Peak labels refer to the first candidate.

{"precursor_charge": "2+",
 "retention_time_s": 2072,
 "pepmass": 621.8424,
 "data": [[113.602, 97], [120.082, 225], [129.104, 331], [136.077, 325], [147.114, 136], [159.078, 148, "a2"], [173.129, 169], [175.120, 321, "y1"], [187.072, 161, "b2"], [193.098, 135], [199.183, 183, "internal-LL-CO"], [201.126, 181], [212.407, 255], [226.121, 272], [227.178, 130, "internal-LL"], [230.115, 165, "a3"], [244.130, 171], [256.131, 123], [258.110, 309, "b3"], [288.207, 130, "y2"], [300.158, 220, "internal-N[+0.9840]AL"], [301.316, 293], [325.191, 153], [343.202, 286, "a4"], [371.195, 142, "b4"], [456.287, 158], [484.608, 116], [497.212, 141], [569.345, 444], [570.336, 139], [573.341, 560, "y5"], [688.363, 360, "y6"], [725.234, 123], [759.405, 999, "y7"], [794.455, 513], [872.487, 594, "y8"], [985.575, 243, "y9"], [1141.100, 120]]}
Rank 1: AN[+0.9840]ALLAN[+0.9840]GVELR
Probability: 0.98
Lower-ranked matches: nothing close
Formula: C53H91N15O19
Theoretical neutral mass: 1241.6616 Da
Matched intensity: 52%
Bond coverage: 8 of 11
Protein match: Tumor necrosis factor (TNF, P01375)
Position in protein: 109-120
Observed mass: 1241.670 Da

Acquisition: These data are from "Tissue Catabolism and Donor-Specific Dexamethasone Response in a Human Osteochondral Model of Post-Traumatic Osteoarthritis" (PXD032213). Source species: Homo sapiens. Conditions of this sample: material: explant culture medium; clinical group: normal (Collins grade 0-1); treatment: mechanical injury + TNF-alpha/IL-6/sIL-6R; dose: 60% strain impact; 25 ng/mL TNF-alpha + 50 ng/mL IL-6 + 250 ng/mL sIL-6R; time: pooled medium days 3-21; medium: low-glucose phenol red-free DMEM. Protease: trypsin. How were the spectra acquired? On Q Exactive HF-X, using HCD.